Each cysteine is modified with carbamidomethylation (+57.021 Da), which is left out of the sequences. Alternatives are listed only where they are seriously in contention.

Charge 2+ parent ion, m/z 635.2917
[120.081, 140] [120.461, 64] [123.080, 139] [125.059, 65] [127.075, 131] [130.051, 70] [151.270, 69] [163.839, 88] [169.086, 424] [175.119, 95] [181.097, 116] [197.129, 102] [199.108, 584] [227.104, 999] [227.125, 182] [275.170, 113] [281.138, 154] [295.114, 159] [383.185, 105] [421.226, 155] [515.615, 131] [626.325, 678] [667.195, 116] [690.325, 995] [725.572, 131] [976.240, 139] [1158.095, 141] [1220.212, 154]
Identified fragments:
175.119 y1
421.226 y3
690.325 y6
626.325 y6-64
197.129 a2
Likeliest peptide: [-17.0265]-QLEPEPGDM[+15.9949]VR - 0.90
Mods: cyclisation to pyroglutamate on the N-terminus and oxidation on M9
Formula: C53H84N14O20S
Mass error: -1.5 ppm
Bonds covered: 3 of 10
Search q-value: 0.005
From protein: Small ribosomal subunit protein bS1 (rpsA, P46228)
Position in protein: 266-276
Protein's organism: Synechococcus sp.
Precursor neutral mass: 1268.569 Da
Order not shown by the fragments: Q1-E5, P6-D8, M9-V10

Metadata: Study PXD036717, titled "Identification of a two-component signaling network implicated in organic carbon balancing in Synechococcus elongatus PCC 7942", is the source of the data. The origin of the sample is Synechococcus elongatus PCC 7942 = FACHB-805. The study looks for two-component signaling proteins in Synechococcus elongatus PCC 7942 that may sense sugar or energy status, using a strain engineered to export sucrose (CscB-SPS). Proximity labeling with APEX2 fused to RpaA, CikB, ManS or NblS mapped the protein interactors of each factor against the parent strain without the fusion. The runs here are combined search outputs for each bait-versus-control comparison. Experimental condition: strain: PCC 7942; material: cells; genotype: sucrose export strain (CscB-SPS); extract: streptavidin-enriched biotinylated proteins; comparison: RpaA-APEX2 bait versus parent strain without fusion. Proteins were cut into peptides with trypsin. The measurements were made on Q Exactive. Processing: isotope clusters collapsed and converted to charge 1; other peaks left as measured.